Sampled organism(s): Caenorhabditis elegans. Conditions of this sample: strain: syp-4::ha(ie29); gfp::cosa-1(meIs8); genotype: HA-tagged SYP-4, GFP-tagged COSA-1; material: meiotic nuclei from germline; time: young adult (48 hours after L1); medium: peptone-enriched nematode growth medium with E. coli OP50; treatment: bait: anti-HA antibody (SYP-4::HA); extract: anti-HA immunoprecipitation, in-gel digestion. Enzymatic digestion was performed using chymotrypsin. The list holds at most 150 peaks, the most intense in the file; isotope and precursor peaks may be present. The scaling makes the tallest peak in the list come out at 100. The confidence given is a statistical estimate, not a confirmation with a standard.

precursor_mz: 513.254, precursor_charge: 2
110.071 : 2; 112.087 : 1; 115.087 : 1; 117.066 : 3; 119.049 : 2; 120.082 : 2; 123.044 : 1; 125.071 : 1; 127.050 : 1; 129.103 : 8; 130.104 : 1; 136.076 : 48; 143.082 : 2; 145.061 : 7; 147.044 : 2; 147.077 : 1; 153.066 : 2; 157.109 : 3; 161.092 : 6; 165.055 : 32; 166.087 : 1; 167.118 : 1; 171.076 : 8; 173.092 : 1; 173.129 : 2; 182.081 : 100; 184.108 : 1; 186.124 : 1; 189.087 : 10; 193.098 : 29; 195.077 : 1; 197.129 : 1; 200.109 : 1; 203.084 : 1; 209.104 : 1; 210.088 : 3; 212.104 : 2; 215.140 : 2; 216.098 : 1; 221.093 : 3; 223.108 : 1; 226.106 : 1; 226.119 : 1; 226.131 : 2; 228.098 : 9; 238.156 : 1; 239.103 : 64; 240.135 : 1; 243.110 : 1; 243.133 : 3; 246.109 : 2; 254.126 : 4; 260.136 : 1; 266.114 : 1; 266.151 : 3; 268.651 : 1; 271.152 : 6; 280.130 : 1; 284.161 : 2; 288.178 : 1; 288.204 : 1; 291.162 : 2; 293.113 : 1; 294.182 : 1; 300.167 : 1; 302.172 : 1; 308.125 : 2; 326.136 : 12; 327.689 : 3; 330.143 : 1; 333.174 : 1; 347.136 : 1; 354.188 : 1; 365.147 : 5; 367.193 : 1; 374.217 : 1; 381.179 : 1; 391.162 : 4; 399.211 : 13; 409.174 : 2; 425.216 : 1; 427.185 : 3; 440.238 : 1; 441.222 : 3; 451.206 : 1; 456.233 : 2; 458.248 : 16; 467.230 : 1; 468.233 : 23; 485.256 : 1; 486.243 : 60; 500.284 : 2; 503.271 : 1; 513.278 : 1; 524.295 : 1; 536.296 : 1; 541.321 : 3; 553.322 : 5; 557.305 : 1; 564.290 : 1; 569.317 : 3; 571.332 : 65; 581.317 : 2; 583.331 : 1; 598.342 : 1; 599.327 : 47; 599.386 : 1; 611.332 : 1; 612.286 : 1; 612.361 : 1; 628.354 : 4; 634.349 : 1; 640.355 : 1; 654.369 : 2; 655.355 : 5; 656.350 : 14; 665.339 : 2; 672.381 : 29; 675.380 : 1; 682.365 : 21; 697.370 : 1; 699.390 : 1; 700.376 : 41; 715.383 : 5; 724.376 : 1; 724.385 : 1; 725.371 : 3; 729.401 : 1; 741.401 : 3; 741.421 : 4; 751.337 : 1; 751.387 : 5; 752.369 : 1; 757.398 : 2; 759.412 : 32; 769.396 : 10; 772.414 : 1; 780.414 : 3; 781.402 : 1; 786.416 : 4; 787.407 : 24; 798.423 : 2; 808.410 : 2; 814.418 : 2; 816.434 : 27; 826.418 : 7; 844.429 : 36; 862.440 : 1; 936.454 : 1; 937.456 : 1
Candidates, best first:
1) RNQSITSGY (prob. 0.99)
Mods: none
Elemental formula: C42H68N14O16
Monoisotopic mass: 1024.4938 Da
Protein: NADH dehydrogenase [ubiquinone] iron-sulfur protein 3, mitochondrial (nuo-2, Q86NC2)
Position in protein: 243-251
Taxon: Caenorhabditis elegans
Annotation: immonium R-NH3 (112.087); internal SG-CO (117.066); internal SG-H2O (127.050); immonium Y (136.076); internal SG (145.061); internal TS-CO (161.092); internal TS-H2O (171.076); y1 (182.081); internal TS (189.087); internal IT-H2O (197.129); internal IT (215.140); internal QS (216.098); y2-H2O (221.093); internal TSG-H2O (228.098); y2 (239.103); internal NQ (243.110); internal TSG (246.109); b2-NH3 (254.126); b2 (271.152); internal SIT-H2O (284.161); b5-H2O++ (291.162); b5++ (300.167); internal SIT (302.172); y3-H2O (308.125); y3 (326.136); internal NQS (330.143); b3 (399.211); y4-H2O (409.174); y4 (427.185); a4 (458.248); b4-H2O (468.233); b4 (486.243); a5 (571.332); b5-H2O (581.317); b5 (599.327); a6 (672.381); b6-H2O (682.365); b6 (700.376); a7 (759.412); b7-H2O (769.396); b7 (787.407); a8 (816.434); b8-H2O (826.418); b8 (844.429)